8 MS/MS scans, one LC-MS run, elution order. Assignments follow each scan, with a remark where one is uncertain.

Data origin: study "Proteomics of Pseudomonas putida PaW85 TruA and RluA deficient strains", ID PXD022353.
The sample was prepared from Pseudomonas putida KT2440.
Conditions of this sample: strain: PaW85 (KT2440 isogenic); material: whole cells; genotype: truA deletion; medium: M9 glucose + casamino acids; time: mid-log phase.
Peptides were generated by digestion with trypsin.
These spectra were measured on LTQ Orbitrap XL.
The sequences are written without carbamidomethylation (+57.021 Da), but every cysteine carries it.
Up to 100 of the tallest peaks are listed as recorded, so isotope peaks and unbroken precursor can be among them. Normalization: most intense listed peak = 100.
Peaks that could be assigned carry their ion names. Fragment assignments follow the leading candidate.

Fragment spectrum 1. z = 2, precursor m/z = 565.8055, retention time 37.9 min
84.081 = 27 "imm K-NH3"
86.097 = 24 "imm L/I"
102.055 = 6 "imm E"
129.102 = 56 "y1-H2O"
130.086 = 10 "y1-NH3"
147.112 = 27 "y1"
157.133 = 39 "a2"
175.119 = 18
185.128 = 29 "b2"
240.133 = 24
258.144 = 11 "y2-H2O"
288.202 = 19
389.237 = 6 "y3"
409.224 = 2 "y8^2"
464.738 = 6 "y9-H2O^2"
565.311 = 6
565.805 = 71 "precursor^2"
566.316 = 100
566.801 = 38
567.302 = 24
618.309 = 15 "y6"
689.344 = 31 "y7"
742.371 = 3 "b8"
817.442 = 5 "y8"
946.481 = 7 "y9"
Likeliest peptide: ALEKAGGDIEK
Estimated confidence: 99%
Modifications: none | Bond coverage: 6 of 10

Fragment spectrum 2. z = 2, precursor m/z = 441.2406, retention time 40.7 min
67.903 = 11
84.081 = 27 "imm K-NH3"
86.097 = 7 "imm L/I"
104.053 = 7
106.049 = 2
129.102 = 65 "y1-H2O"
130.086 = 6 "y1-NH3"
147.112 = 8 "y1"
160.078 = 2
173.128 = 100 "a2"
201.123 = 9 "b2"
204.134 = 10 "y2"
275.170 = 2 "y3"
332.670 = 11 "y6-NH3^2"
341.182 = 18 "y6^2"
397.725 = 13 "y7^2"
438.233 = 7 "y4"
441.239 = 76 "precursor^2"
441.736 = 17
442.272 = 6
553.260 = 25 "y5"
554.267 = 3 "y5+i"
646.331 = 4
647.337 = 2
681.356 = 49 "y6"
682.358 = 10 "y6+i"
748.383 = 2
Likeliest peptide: SLKDYAGK
Estimated confidence: 99%
Modifications: none | Bond coverage: 7 of 7

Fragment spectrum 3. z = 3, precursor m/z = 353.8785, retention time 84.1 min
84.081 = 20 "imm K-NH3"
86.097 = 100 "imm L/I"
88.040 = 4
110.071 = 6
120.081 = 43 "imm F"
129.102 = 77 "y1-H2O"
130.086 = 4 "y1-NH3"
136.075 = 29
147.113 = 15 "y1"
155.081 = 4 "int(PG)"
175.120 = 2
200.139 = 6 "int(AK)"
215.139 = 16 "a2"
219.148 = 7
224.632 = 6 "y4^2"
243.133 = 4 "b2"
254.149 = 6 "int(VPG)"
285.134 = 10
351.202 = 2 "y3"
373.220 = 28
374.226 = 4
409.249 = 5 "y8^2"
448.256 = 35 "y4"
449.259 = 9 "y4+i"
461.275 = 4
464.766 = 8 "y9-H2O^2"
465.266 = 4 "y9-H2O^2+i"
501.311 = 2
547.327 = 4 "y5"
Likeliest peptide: IEAAKVPGFK
Estimated confidence: 99%
Modifications: none | Bond coverage: 5 of 9

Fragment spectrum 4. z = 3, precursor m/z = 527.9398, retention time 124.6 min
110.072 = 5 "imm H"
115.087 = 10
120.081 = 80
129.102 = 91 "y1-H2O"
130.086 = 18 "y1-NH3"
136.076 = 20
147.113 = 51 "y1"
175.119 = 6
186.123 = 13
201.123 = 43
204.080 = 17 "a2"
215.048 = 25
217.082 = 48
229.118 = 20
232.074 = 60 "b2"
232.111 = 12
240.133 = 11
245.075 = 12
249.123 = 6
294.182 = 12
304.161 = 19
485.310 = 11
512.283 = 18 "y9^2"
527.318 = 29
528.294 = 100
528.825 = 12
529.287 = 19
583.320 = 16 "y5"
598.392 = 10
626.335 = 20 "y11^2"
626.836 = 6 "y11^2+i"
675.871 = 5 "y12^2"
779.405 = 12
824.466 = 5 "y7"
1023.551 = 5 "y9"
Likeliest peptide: ACVDIAQQLHAVEK
Estimated confidence: 90%
Modifications: only the fixed ones | Bond coverage: 6 of 13

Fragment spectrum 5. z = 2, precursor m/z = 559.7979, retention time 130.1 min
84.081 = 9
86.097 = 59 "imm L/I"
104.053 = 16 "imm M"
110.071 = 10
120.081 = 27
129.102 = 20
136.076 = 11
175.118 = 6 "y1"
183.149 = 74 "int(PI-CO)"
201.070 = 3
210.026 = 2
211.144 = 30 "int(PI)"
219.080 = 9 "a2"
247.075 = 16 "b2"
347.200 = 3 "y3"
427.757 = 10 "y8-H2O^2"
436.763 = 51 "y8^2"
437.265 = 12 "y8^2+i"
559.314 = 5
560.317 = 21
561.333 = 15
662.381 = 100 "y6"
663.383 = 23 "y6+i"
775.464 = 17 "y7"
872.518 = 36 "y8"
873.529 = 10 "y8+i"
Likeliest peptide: MDPITTLATR
Estimated confidence: 99%
Modifications: none | Bond coverage: 5 of 9

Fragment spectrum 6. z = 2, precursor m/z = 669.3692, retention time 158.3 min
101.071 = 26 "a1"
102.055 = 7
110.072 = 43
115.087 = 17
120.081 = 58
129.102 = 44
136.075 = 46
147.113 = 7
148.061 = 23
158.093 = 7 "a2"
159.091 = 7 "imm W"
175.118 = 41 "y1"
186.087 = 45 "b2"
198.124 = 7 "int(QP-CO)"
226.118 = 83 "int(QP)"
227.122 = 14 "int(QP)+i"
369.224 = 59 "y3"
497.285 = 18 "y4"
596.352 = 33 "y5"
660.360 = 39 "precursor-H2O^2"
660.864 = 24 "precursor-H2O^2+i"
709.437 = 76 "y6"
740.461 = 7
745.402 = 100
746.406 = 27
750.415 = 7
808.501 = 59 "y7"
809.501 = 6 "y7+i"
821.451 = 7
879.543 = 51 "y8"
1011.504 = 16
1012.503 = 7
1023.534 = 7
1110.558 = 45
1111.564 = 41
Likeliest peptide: QGSWAVLVQPPR
Estimated confidence: 99%
Modifications: none | Bond coverage: 8 of 11

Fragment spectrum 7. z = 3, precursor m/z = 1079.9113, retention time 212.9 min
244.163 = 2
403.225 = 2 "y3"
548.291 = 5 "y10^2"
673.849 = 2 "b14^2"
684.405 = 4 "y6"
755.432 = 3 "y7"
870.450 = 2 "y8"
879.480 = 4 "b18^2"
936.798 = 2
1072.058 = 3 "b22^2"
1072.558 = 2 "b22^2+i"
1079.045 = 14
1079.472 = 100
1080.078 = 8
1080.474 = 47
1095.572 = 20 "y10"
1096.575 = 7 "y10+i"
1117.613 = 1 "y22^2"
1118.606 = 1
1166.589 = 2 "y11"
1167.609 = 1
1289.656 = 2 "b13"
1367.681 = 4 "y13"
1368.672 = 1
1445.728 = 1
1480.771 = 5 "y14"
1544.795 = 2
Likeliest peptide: LIGQVLHDAGIGDGVVNVISNAPQDAPAIVER
Estimated confidence: 45%
Alternative assignments: LIGQVLHDAGLGDGVVNVISNAPQDAPAIVER - 45%
Leucine and isoleucine cannot be told apart here.

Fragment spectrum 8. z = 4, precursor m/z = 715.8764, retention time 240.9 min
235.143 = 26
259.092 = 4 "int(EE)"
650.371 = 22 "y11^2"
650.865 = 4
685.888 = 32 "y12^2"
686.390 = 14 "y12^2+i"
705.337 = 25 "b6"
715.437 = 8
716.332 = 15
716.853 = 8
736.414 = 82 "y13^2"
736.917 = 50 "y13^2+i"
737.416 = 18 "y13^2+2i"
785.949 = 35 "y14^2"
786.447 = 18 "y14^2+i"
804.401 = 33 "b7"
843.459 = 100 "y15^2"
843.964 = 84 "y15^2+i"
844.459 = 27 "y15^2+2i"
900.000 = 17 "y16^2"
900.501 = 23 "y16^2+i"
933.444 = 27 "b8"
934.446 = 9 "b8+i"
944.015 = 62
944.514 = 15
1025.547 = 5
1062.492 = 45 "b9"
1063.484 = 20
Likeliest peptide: VAHFSYVEEIDVTALEALRQQLNSK
Estimated confidence: 90%
Modifications: none | Bond coverage: 9 of 24